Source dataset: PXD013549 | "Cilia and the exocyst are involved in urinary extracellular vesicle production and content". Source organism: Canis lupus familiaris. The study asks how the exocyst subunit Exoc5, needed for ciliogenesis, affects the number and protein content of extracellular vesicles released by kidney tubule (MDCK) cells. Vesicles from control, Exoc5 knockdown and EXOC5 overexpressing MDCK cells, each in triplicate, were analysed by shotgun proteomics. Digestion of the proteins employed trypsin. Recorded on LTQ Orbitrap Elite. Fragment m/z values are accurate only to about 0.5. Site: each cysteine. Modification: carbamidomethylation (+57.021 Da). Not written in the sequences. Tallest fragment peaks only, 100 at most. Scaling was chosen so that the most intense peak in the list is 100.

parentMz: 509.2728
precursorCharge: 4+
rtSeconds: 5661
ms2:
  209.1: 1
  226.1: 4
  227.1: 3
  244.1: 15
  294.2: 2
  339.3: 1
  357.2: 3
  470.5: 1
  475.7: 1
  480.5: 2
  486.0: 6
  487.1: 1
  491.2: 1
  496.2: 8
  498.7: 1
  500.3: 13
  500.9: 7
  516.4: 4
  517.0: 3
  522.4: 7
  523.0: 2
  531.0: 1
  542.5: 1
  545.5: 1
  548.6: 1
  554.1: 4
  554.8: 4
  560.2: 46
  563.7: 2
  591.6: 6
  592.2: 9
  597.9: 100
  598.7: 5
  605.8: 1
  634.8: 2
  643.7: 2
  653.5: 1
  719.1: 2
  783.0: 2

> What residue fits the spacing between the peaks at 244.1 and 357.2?
Gap of 113.1 observed, consistent with residue mass 113.1 for leucine or isoleucine (L/I).

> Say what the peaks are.
y(12)++ at 719.1; y(13)++ at 783.0; y(13)+++ at 522.4; y(14)+++ at 560.2; y(15)+++ at 597.9; b(2) at 244.1; b(3) at 357.2; b(2)-H2O at 226.1; b(15)+++ or y(15)-NH3+++ at 592.2

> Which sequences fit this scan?
DQLIQNLLKEDHTPQNK
Est. probability: 0.99
Lower-ranked matches: -

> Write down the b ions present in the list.
b2 and b3.

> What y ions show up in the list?
y12, y13, y14 and y15.

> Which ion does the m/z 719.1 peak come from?
The ion at m/z 719.1 is y(12)++, corresponding to the last 12 residues (NLLKEDHTPQNK), charge 2+.